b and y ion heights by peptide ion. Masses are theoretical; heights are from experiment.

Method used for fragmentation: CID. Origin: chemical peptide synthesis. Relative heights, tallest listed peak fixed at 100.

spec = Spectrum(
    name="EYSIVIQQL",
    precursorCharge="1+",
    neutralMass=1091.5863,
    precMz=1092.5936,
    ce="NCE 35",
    masses=[963.551, 961.499, 833.440, 800.488, 713.456, 705.382, 600.372, 592.298, 501.303, 493.229, 388.219, 380.145],
    heights=[2, 100, 48, 12, 9, 42, 21, 32, 33, 6, 22, 1],
    assignment=["y8", "b8", "b7", "y7", "y6", "b6", "y5", "b5", "y4", "b4", "y3", "b3"]
)

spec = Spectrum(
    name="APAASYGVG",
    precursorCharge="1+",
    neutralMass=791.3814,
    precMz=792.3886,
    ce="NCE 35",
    masses=[721.352, 717.357, 618.288, 561.267, 553.262, 482.225, 398.203, 395.193, 311.171, 240.134],
    heights=[4, 100, 15, 18, 4, 2, 6, 1, 3, 5],
    assignment=["y8", "b8", "b7", "b6", "y6", "y5", "b5", "y4", "b4", "b3"]
)

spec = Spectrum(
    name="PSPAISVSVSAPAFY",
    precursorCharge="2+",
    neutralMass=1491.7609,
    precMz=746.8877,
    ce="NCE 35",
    masses=[1311.694, 1164.626, 1140.594, 1093.589, 1027.510, 996.536, 940.477, 925.499, 841.409, 838.467, 754.377, 655.309, 652.366, 568.277, 553.298, 497.239, 466.266, 400.187, 353.182, 329.150, 282.145],
    heights=[8, 13, 4, 2, 49, 87, 8, 33, 100, 95, 4, 100, 63, 31, 9, 96, 35, 1, 6, 12, 3],
    assignment=["b14", "b13", "y11", "b12", "y10", "b11", "y9", "b10", "y8", "b9", "y7", "y6", "b7", "y5", "b6", "y4", "b5", "y3", "b4", "y2", "b3"]
)